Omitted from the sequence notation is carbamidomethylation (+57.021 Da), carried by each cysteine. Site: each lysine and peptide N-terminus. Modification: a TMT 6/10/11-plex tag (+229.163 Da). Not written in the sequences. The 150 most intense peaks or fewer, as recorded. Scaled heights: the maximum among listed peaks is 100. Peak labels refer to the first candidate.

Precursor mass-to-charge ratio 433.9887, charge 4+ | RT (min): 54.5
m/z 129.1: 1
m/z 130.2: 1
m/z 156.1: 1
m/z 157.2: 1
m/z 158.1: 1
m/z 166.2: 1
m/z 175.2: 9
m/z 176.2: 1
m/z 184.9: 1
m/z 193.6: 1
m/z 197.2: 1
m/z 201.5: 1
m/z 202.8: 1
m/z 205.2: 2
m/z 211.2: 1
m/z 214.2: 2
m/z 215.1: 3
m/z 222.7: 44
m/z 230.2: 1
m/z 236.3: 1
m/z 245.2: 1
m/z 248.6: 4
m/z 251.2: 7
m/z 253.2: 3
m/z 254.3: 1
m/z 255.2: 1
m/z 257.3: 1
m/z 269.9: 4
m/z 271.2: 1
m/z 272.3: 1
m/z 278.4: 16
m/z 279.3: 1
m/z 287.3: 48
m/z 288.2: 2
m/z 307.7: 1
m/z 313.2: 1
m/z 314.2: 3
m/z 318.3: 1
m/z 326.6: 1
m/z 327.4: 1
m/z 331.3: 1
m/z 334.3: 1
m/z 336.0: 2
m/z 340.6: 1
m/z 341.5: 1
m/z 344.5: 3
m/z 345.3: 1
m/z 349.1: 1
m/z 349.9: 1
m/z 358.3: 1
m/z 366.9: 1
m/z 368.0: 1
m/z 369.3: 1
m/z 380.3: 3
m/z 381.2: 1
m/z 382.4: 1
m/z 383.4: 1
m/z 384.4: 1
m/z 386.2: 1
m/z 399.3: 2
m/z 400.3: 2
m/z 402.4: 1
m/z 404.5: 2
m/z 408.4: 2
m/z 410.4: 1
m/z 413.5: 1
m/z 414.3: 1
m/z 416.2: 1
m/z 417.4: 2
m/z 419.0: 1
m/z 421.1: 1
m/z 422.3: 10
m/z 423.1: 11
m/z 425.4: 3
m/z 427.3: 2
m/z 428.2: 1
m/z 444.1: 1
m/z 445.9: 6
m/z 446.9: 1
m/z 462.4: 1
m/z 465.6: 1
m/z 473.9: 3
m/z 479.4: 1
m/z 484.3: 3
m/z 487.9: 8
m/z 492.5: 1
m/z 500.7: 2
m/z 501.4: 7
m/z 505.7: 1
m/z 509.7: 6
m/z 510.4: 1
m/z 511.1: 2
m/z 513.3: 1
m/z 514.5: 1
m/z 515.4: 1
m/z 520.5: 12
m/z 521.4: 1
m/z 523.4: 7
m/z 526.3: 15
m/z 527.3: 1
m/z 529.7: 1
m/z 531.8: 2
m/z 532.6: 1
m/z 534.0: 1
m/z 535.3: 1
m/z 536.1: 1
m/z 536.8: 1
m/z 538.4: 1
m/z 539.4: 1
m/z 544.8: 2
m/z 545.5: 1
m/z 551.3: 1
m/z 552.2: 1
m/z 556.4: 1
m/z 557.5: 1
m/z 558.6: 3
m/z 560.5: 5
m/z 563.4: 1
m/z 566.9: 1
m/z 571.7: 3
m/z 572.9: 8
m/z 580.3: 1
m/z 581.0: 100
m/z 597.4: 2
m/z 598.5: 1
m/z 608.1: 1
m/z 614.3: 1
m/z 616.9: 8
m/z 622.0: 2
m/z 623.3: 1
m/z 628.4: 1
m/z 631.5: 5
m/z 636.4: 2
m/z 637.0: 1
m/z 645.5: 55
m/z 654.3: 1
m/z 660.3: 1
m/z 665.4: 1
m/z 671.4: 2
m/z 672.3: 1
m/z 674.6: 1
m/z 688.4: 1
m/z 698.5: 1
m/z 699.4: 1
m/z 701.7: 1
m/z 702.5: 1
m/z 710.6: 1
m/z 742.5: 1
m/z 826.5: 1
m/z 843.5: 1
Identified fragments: 581.0 (b8²⁺), 645.5 (b9²⁺), 287.3 (y4²⁺), 222.7 (y3²⁺), 520.5 (b11³⁺), 422.3 (b5²⁺), 175.2 (y1), 487.9 (b6²⁺), 616.9 (y10²⁺), 501.4 (b2), 251.2 (b2²⁺), 523.4 (b7²⁺), 509.7 (y8²⁺), 445.9 (y7²⁺), 560.5 (y9²⁺), 484.3 (b2-NH3), 380.3 (y6²⁺), 314.2 (y2-NH3), 597.4 (b3-NH3), 598.5 (b3-NH3 M+1)
Candidate: RDLTQMADELRR (very strong, 99%)
Monoisotopic mass: 1731.9253 Da
Mass error: +0.2 ppm
Bonds covered: 9 of 11
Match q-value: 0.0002
Source protein: N-alpha-acetyltransferase 10 (NAA10, P41227)
Protein positions: 149-160
Protein's organism: Homo sapiens
Residues whose order the peaks leave open: R1-D2, L10-R11

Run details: The biological source of the sample is Homo sapiens. The sample: run type: fraction series; strain: Jurkat; material: cells; health: T-cell acute lymphoblastic leukemia cell line; time: 4 hours; tmt channels: vehicle (DMSO) x3, ALV1 1 µM, ALV2 1 µM; fraction: 22. Proteins were cut into peptides with trypsin. Measured on Orbitrap Fusion Lumos (CID). Fragments were measured at unit resolution, so match them within 0.5 m/z.